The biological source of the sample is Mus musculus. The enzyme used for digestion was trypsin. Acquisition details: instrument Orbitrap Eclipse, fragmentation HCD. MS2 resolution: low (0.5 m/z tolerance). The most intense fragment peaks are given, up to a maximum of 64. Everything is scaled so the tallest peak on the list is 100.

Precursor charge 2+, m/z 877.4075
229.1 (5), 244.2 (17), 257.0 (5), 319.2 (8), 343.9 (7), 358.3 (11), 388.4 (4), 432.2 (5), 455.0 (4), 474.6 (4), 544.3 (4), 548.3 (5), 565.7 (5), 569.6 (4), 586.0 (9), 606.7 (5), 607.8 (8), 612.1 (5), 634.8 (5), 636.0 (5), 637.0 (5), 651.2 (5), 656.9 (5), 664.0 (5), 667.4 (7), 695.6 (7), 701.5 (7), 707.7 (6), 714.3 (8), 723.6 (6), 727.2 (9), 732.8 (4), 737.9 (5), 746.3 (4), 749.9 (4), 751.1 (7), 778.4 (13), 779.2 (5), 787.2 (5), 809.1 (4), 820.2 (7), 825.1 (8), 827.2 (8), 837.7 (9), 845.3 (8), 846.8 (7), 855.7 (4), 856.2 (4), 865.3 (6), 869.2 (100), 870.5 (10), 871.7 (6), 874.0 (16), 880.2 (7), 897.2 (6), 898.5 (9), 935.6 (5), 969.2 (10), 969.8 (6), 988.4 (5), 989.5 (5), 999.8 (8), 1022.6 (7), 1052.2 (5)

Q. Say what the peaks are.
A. {"244.2": "y2", "358.3": "y3", "319.2": "b3-H2O", "714.3": "y6", "667.4": "b6", "988.4": "y8", "544.3": "y4"}

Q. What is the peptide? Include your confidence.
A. QAHSQDVNC[Carbamidomethyl]VAWNPK (confidence 0.95)

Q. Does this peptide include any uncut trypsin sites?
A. Missed sites: 0.

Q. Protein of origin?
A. Probable cytosolic iron-sulfur protein assembly protein CIAO1 (Ciao1, Q99KN2), residues 300 to 314.